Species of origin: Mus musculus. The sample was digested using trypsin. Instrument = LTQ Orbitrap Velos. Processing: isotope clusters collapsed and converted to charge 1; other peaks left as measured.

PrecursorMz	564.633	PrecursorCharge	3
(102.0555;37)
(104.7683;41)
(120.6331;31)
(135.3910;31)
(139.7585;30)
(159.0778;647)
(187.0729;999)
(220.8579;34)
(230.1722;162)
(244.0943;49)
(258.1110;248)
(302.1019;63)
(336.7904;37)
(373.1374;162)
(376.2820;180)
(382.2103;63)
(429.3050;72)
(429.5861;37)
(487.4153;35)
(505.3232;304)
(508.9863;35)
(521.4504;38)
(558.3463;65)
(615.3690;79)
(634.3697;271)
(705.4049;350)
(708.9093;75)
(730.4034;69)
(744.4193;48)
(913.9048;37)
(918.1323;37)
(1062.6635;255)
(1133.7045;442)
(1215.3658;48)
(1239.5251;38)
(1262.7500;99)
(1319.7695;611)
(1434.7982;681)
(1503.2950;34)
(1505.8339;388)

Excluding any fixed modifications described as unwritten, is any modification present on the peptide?
Yes, the peptide carries a TMT 6/10/11-plex tag on K8 and a TMT 6/10/11-plex tag on K12.

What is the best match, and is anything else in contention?
DAADGEAK[TMT6plex]AEEK[TMT6plex], secure

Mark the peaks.
102.0555: Imm-E
159.0778: a2
187.0729: b2
230.1722: intact tag
244.0943: internal ADG
258.1110: b3
302.1019: internal DGE
373.1374: b4
376.2820: y1
429.3050: internal AK[TMT6plex]
505.3232: y2
558.3463: y6-H2O^2+
615.3690: internal GEAK[TMT6plex]
634.3697: y3
705.4049: y4
744.4193: y10-H2O^2+
1062.6635: y5
1133.7045: y6
1262.7500: y7
1319.7695: y8
1434.7982: y9
1505.8339: y10

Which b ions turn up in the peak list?
b2, b3 and b4.

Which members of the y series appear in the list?
y1, y2, y3, y4, y5, y6, y7, y8, y9 and y10.